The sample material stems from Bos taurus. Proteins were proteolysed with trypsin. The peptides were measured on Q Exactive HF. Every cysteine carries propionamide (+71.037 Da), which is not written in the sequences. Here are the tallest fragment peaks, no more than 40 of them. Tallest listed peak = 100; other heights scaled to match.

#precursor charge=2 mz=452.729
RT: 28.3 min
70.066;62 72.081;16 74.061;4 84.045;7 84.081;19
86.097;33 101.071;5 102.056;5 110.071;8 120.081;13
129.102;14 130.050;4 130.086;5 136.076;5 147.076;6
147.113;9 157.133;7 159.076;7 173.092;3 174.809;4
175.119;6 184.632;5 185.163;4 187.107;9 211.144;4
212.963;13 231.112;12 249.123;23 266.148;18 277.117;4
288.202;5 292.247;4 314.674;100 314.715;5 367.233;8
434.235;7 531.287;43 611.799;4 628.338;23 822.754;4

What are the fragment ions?
ion	m/z
y1 +R	175.119
y4 +STA	434.235
y5 +P	531.287
y5++	266.148
y6 +P	628.338
y6++	314.674
b2 +EF	277.117
a1	102.056
a2	249.123
int(TA)	173.092
imm P	70.066
imm T	74.061
imm E-H2O	84.045
imm F	120.081

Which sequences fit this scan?
EFPPSTAR, high

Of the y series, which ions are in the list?
y1, y4, y5 and y6.

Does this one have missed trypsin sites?
Missed cleavages: none.